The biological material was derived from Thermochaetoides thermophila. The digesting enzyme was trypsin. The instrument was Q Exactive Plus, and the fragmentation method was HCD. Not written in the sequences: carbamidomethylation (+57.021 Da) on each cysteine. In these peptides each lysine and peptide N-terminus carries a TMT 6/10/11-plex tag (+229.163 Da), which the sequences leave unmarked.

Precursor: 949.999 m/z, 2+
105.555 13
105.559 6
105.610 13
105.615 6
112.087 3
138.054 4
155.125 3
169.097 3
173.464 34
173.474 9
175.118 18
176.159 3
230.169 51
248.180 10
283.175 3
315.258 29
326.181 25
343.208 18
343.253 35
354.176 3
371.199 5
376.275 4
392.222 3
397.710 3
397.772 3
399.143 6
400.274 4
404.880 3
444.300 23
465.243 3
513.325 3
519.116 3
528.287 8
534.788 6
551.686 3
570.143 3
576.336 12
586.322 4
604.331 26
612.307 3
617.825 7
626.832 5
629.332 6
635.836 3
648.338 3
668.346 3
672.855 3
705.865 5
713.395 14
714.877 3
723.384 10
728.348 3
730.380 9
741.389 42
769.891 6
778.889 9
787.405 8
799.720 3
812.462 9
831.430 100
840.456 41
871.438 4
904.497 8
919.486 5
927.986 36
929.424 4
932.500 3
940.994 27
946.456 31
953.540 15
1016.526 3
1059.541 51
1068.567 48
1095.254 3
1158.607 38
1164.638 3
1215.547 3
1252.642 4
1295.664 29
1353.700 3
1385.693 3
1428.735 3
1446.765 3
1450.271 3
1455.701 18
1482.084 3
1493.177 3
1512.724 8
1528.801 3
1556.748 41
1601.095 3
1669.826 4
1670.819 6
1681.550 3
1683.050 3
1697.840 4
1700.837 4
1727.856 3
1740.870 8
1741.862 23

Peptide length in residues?
15 residues.

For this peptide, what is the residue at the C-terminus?
Arginine, symbol R.

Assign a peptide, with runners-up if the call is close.
ITCHVLDTTTGQPAR
Match confidence: 99%
Also possible: none

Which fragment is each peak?
112.09,Imm-R-NH3
169.10,int. PA
175.12,y_1
230.17,intact tag
315.26,a_1
326.18,y_3-NH3
343.21,y_3
343.25,b_1
354.18,int. GQPA
399.14,int. TCH
444.30,b_2
465.24,int. HVLD
528.29,y_5
534.79,b_7^2+
576.34,a_3
586.32,b_3-H2O
604.33,b_3
612.31,y_6-NH3
626.83,b_9-H2O^2+
629.33,y_6
635.84,b_9^2+
648.34,y_12^2+
705.87,b_11-H2O^2+
713.40,a_4
723.38,b_4-H2O
728.35,y_13^2+
730.38,y_7
741.39,b_4
769.89,b_12-H2O^2+
812.46,a_5
831.43,y_8
840.46,b_5
929.42,y_9-NH3
940.99,prec-H2O^2+
946.46,y_9
953.54,b_6
1059.54,y_10
1068.57,b_7
1158.61,y_11
1252.64,b_9-H2O
1295.66,y_12
1353.70,b_10-H2O
1428.74,b_11
1455.70,y_13
1556.75,y_14

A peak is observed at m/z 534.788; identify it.
At m/z 534.788: b_7^2+, corresponding to the first 7 residues (ITCHVLD), charge 2+.

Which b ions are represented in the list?
b1, b2, b3, b4, b5, b6, b7, b9 and b11.

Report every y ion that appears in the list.
y1, y3, y5, y6, y7, y8, y9, y10, y11, y12, y13 and y14.

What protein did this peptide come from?
5-hydroxyisourate hydrolase (CTHT_0061640, G0SFD3, Chaetomium thermophilum), residues 8 to 22.